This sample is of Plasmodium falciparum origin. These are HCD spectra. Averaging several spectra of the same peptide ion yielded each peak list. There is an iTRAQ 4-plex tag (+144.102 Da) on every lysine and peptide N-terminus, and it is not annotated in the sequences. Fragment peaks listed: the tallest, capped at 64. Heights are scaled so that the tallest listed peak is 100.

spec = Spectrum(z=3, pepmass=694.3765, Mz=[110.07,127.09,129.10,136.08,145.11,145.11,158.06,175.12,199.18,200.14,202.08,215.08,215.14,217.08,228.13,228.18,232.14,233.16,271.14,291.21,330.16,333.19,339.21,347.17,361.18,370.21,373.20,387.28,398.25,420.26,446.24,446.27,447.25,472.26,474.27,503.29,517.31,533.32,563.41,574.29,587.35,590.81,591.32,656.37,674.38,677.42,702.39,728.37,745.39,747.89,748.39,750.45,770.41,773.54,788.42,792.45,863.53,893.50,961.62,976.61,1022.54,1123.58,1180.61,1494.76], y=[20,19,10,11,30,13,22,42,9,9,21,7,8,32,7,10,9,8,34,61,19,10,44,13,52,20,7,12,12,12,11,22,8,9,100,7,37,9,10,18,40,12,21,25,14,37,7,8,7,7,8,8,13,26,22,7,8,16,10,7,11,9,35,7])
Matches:
  SELISNIGTETDKMVR - 99%
Formula: C82[13C]6H153N23[15N]2O30S
Residues the ladder does not order: K13-V15
Labelled peaks: y1+ 175.12, y4+ 677.42, y4++ 339.21, y5+ 792.45, y6+ 893.50, y6++ 447.25, y7+ 1022.54, y8+ 1123.58, y9+ 1180.61, y9++ 590.81, y12+ 1494.76, y12++ 747.89, b1+ 232.14, b2+ 361.18, b3+ 474.27, b4+ 587.35, b5+ 674.38, b6+ 788.42, b5-H2O+ 656.37, b6-H2O+ 770.41, a2+ 333.19, a3+ 446.27, int NI-CO 200.14, int SN 202.08, int TD 217.08, int NI 228.13, intact tag 145.11, y12++ isotope 748.39